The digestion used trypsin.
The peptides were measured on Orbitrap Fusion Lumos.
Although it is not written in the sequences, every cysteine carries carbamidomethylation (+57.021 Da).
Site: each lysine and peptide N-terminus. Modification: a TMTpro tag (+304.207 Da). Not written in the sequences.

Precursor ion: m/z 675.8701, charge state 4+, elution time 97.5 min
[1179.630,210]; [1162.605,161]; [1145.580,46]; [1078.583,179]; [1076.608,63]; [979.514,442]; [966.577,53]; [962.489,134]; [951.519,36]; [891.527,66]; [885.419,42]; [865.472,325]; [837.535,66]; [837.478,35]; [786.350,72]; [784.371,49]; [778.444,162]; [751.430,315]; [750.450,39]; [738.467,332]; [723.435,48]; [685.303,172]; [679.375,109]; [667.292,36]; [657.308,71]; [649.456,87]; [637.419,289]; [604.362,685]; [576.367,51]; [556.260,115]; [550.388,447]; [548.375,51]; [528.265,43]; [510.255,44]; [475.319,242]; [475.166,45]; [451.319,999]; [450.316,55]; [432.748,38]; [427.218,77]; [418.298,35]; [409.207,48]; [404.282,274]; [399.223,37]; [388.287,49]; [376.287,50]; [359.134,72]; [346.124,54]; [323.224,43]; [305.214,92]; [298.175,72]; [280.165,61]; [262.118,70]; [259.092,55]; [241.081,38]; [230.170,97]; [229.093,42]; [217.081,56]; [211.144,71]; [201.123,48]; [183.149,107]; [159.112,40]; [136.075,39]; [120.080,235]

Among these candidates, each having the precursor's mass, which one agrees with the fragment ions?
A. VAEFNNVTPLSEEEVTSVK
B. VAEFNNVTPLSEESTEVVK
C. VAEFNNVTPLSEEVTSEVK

It's A: VAEFNNVTPLSEEEVTSVK. Totals of matched b and y ions: 14 for A, 12 for B and 11 for C.

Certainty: 99%
Annotated peaks:
imm(F)	120.080
PL-28 internal	183.149
VT internal	201.123
PL internal	211.144
SE internal	217.081
NN internal	229.093
EE-18 internal	241.081
EE internal	259.092
FN internal	262.118
VTP-18 internal	280.165
VTP internal	298.175
whole tag	305.214
SEE internal	346.124
a1	376.287
TPLS internal	399.223
b1	404.282
PLSE internal	427.218
y1	451.319
SEEE internal	475.166
b2	475.319
y2	550.388
PLSEE internal	556.260
a3	576.367
b3	604.362
y3	637.419
PLSEEE internal	685.303
a4	723.435
y4	738.467
b4	751.430
a5	837.478
y5	837.535
b5	865.472
a6	951.519
b6-17	962.489
y6	966.577
b6	979.514
b7	1078.583
b8-17	1162.605
b8	1179.630
Probably mixed in: VM[+15.9949]QVLNADAIVVK, charge 3, m/z 675.41; its peaks: y3 649.456, b3 679.375, b4 778.444, b5 891.527, b7 1076.608